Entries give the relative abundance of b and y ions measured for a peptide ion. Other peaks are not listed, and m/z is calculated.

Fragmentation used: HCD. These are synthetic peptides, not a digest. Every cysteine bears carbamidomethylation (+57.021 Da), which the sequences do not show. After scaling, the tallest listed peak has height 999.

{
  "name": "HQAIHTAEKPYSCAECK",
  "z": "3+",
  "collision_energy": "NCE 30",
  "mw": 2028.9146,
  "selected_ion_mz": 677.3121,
  "mass": [147.113,266.125,294.156,307.143,337.162,344.680,380.198,444.720,450.246,507.705,508.767,571.752,587.305,667.254,688.353,754.286,790.845,847.387,862.396,882.906,888.432,917.349,946.935,1014.402,1142.497,1342.577],
  "intensity": [130,280,110,370,60,170,50,240,160,270,380,60,70,60,50,200,60,50,60,320,240,110,190,999,60,40],
  "assignment": ["y1","b2","b5++","y2","b3","b6++","b7++","b8++","b4","y8++","b9++","y9++","b5","y5","b6","y6","y13++","y14++","b15++","y15++","b8","y7","y16++","y8","y9","y11"]
}

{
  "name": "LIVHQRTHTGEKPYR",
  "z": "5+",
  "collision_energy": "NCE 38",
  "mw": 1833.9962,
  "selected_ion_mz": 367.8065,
  "mass": [175.119,218.121,227.175,282.169,338.182,375.201,425.725,435.235,458.241,503.927,563.330,622.828,686.858,692.373,749.394,755.387,850.442,987.501,1088.548],
  "intensity": [529,150,20,10,380,60,30,999,20,50,170,30,120,60,170,30,80,10,10],
  "assignment": ["y1","y3++","b2","y4++","y2","y6++","y7++","y3","y11+++","y12+++","y4","y10++","y11++","y5","y6","y12++","y7","y8","y9"]
}

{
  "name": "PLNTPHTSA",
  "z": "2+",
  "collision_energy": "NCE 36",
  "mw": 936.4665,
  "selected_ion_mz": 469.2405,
  "mass": [177.087,211.144,325.187,330.677,415.194,512.246,613.294,727.337],
  "intensity": [170,649,460,240,480,999,250,220],
  "assignment": ["y2","b2","b3","b6++","y4","y5","y6","y7"]
}

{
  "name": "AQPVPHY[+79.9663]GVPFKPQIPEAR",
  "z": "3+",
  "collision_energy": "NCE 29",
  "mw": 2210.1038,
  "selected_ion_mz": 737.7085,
  "mass": [200.103,246.156,297.156,396.224,405.727,469.775,472.251,585.336,591.835,669.880,713.394,791.395,810.447,908.451,938.542,983.485,1006.511,1029.455,1182.663,1273.577,1338.753,1401.672],
  "intensity": [440,110,90,70,170,50,110,20,80,10,10,50,440,999,40,30,749,70,170,40,10,10],
  "assignment": ["b2","y2","b3","b4","y7++","y8++","y4","y5","y10++","y12++","y6","y13++","y7","y15++","y8","b17++","y17++","b9","y10","b11","y12","b12"]
}

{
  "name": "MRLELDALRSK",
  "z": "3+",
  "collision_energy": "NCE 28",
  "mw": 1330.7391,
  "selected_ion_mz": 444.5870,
  "mass": [147.113,201.120,234.145,252.169,265.641,287.687,288.149,322.183,345.201,379.697,390.246,401.233,401.743,415.215,503.330,522.806,530.276,549.808,574.367,593.324,600.857,643.360,689.394,758.387,802.478,829.424],
  "intensity": [40,20,30,50,110,589,90,30,180,100,200,80,100,20,420,30,999,100,539,90,50,230,539,549,50,90],
  "assignment": ["y1","b3++","y2","y4++","b4++","y5++","b2","b5++","y6++","b6++","y3","b3","y7++","b7++","y4","y9++","b4","b9++","y5","b10++","y10++","b5","y6","b6","y7","b7"]
}